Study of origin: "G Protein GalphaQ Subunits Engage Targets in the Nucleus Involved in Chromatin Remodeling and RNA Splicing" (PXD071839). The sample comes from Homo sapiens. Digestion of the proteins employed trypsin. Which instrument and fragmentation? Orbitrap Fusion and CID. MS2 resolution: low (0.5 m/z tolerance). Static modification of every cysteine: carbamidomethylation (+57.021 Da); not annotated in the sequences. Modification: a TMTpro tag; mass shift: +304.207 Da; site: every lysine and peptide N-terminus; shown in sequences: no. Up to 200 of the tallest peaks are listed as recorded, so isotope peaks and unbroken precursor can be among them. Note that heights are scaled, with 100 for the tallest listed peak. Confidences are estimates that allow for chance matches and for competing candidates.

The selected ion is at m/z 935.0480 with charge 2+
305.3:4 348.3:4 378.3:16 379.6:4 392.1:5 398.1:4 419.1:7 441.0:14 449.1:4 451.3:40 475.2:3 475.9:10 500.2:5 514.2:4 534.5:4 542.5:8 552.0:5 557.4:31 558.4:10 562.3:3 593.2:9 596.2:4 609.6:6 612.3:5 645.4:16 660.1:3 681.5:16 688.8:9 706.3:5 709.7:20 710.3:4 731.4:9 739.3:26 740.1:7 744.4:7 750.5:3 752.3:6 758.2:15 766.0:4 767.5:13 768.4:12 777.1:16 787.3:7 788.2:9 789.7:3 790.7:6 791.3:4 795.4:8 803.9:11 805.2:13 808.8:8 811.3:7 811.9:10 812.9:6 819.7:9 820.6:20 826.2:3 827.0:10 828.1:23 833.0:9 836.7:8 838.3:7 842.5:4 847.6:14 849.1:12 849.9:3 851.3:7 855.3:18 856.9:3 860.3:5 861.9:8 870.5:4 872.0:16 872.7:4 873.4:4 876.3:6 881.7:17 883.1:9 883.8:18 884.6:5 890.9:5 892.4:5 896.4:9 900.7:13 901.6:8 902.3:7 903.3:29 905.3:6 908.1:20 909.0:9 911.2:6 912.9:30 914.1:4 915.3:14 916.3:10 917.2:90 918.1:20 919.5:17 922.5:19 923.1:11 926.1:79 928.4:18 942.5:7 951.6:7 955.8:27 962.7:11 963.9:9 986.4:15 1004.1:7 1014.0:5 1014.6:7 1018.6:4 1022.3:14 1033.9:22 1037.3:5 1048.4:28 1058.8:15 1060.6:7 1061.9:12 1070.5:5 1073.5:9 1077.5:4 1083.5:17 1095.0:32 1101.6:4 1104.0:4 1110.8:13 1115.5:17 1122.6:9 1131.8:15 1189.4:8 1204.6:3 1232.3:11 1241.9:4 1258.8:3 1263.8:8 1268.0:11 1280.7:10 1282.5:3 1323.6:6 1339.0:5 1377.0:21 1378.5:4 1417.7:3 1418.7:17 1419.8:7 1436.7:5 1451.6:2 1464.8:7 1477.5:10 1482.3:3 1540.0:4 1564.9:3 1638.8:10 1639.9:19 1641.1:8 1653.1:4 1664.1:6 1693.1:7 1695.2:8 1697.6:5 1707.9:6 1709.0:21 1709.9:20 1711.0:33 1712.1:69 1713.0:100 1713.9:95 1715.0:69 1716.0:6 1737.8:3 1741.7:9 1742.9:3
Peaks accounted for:
451.3 y1
475.2 b2-H2O
562.3 b3-H2O
645.4 y6 2+
681.5 b4
750.5 b5-H2O
855.3 b6
883.8 y2
884.6 y2 M+1
926.1 prec-H2O 2+
986.4 b7
1014.6 y3
1101.6 y4
1377.0 y7
1418.7 b8
1419.8 b8 M+1
Peptide candidates:
* STSTSSMKK 90%
PTMs: only the fixed ones; Elemental formula: C61[13C]21H144N14[15N]6O25S; Monoisotopic mass: 1868.0859 Da; Explained intensity: 13%; Cleavages seen: 7 of 8; Species: Homo sapiens; Precursor neutral mass: 1868.081 Da; Order not fixed by the main ion series: S1-T2